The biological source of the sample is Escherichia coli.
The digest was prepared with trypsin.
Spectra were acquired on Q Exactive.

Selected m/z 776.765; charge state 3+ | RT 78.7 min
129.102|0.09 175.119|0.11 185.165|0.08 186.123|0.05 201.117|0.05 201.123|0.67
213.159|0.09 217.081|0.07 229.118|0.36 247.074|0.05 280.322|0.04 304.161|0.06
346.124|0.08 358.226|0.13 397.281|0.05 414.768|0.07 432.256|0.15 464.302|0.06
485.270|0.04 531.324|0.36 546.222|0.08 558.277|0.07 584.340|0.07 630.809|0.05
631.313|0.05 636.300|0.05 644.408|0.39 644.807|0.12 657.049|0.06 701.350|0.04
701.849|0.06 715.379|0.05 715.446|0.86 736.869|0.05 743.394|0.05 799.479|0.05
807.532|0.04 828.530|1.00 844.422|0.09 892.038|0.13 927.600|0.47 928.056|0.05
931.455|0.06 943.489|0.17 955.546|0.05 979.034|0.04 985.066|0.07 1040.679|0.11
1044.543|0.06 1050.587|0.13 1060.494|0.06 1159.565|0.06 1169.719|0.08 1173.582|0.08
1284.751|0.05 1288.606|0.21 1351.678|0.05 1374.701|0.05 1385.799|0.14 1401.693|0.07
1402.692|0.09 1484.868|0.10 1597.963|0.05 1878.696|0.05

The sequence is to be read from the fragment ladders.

Precursor record: m/z 776.765 | charge 3+ | neutral mass 2327.273 Da.

y ions in order from the C-terminus, measured from water plus a proton (19.018):
y1 175.119: +156.101 = R
y2 304.161: +129.042 = E
y3 432.256: +128.095 = K
y4 531.324: +99.068 = V
y5 644.408: +113.084 = L/I
y6 715.446: +71.038 = A
y7 828.530: +113.084 = L/I
y8 927.600: +99.070 = V
y9 1040.679: +113.079 = L/I
y10 1169.719: +129.040 = E
y11 1284.751: +115.032 = D
y12 1385.799: +101.048 = T
y13 1484.868: +99.069 = V
y14 1597.963: +113.095 = L/I
Intact peptide (MH+) less the final y ion: 730.32 = a gap, left open

b series, reading in from the N-terminus, initial value a proton (1.007):
b2 229.118: +228.111 = a gap that could be D + L/I, or E + V, or M + P
b? 546.222: +317.104 = a gap that could be M + W
b? 844.422: +298.200 = a gap, left open
b? 943.489: +99.067 = V
b? 1044.543: +101.054 = T
b? 1159.565: +115.022 = D
b? 1288.606: +129.041 = E
b? 1401.693: +113.087 = L/I

Given the precursor mass, the b ion at 546.222 and the y ion at 1597.963 break bonds that are 185.10 apart: a gap that could be G + K

These singly charged ions give only part of the sequence: <gap 228.111><gap 317.104><gap 185.10>LVTDELVLALVKER. Read L as L or I.

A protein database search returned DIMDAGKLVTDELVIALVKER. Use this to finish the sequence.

228.111 = DI (calculated 228.111)
317.104 = MDA (calculated 317.105)
185.10 = GK (calculated 185.116)
The whole peptide comes to 2327.277 Da, against 2327.273 measured.

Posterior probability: 0.99
Explained peaks:
| m/z | ion |
|---|---|
| 175.119 | y1 |
| 185.165 | internal LV-CO |
| 186.123 | internal GK |
| 201.123 | a2 |
| 213.159 | internal LV |
| 217.081 | internal TD |
| 229.118 | b2 |
| 247.074 | internal MD |
| 304.161 | y2 |
| 346.124 | internal TDE |
| 358.226 | y6²⁺ |
| 397.281 | internal LVIA |
| 414.768 | y7²⁺ |
| 432.256 | y3 |
| 464.302 | y8²⁺ |
| 531.324 | y4 |
| 546.222 | b5 |
| 636.300 | b12-NH3²⁺ |
| 644.408 | y5 |
| 644.807 | b12²⁺ |
| 657.049 | y18³⁺ |
| 701.350 | b13²⁺ |
| 701.849 | b13²⁺ 13C |
| 715.446 | y6 |
| 799.479 | y14²⁺ |
| 828.530 | y7 |
| 844.422 | b8 |
| 892.038 | y16²⁺ |
| 927.600 | y8 |
| 943.489 | b9 |
| 985.066 | y18²⁺ |
| 1040.679 | y9 |
| 1044.543 | b10 |
| 1050.587 | y19²⁺ |
| 1159.565 | b11 |
| 1169.719 | y10 |
| 1284.751 | y11 |
| 1288.606 | b12 |
| 1385.799 | y12 |
| 1401.693 | b13 |
| 1402.692 | b13 13C |
| 1484.868 | y13 |
| 1597.963 | y14 |